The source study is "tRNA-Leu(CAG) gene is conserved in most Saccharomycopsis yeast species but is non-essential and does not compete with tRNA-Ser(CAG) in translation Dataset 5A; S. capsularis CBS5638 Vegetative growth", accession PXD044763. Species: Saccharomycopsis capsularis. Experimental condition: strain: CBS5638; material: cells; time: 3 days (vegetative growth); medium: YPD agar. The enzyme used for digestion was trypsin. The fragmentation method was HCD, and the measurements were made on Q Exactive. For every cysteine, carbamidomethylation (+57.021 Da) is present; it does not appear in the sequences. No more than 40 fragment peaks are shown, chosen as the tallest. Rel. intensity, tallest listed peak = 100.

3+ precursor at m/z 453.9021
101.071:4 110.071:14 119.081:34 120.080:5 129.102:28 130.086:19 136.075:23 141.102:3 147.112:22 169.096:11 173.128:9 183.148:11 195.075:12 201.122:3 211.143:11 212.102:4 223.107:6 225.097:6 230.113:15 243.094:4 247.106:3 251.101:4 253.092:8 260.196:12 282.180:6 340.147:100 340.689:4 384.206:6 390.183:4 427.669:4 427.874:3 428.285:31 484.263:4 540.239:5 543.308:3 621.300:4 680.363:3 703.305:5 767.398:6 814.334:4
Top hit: TQYSLSHDPALK, probability 99%
Mods: none
Formula: C60H94N16O20
Error: +1.1 ppm
Cleavages seen: 8 of 11
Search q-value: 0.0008
Protein match: Trifunctional formate-tetrahydrofolate ligase/methenyltetrahydrofolate cyclohydrolase/methylenetetrahydrofolate dehydrogenase (DASC09_059210, A0AAV5QVI4)
Ions assigned:
| m/z | ion |
|---|---|
| 101.071 | imm. Q |
| 110.071 | imm. H |
| 129.102 | y1-H2O |
| 130.086 | y1-NH3 |
| 136.075 | imm. Y |
| 147.112 | y1 |
| 212.102 | b2-H2O |
| 230.113 | b2 |
| 260.196 | y2 |
| 282.180 | internal-PAL |
| 340.689 | y6++ |
| 384.206 | y7++ |
| 428.285 | y4 |
| 484.263 | y9++ |
| 543.308 | y5 |
| 680.363 | y6 |
| 767.398 | y7 |